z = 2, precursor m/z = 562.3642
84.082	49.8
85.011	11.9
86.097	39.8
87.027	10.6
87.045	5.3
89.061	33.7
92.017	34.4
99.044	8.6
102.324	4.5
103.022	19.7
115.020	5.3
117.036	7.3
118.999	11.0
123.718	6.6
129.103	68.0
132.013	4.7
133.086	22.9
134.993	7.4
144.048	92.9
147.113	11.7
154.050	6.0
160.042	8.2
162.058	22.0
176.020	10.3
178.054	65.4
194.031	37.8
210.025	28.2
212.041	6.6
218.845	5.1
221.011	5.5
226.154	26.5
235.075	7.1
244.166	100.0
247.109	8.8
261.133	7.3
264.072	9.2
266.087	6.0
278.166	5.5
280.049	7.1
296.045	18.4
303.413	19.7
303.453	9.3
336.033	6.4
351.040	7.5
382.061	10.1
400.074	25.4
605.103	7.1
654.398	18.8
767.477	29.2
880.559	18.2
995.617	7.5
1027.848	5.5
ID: KNALQVLIPK
ID confidence: 99%
Error: +1.2 ppm; Backbone bonds with an ion: 6 of 9; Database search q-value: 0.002; Protein: Exosome complex exonuclease RRP44 (Dvir\GJ23805, B4LXN5); Organism: Drosophila virilis; Measured neutral mass: 1122.714 Da; Order not shown by the fragments: N2-Q5
Peak annotations: y2 = 244.166 | y1-H2O = 129.103 | Imm-K-NH3 = 84.082 | Imm-L/I = 86.097 | b7 = 767.477 | y2-H2O = 226.154 | b6 = 654.398 | b8 = 880.559 | y1 = 147.113 | y9 = 995.617 | b5²⁺ = 278.166

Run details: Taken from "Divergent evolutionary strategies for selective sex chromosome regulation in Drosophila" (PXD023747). The origin of the sample is Drosophila virilis. Conditions of this sample: treatment: FLAG-only control pull-down; extract: anti-FLAG affinity purification, on-bead tryptic digest. Peptides were generated by digestion with trypsin. Spectra were acquired by HCD fragmentation; the instrument was Q Exactive HF.